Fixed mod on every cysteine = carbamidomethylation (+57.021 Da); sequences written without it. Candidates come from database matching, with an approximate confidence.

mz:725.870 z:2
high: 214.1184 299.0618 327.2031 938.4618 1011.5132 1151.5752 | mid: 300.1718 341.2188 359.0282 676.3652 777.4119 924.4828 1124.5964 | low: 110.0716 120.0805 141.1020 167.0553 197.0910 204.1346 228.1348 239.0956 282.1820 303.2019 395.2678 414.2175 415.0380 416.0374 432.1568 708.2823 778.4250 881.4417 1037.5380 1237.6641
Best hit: IWNVGTAEELYR
ID confidence: 0.90
Molecular formula: C66H99N17O20
Monoisotopic mass: 1449.7252 Da
Matched intensity: 21%
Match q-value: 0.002
From protein: Coronin-1B (CORO1B, Q9BR76)
Protein's organism: Homo sapiens
Neutral mass: 1449.725 Da
Order taken from the database: I1-W2, T6-R12
Assigned peaks:
300.1718: b2
414.2175: b3
881.4417: y7
938.4618: y8
1037.5380: y9
1151.5752: y10

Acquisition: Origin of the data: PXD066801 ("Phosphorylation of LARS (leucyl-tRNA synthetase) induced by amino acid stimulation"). The material is from Homo sapiens. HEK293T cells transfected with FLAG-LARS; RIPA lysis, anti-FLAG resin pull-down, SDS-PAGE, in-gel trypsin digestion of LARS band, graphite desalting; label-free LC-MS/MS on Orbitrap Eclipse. Sample details: strain: HEK293T; material: cells; genotype: overexpression of FLAG-tagged LARS; extract: anti-FLAG affinity purification, in-gel digest of LARS band. Protein cleavage by trypsin. The data come from Orbitrap Eclipse.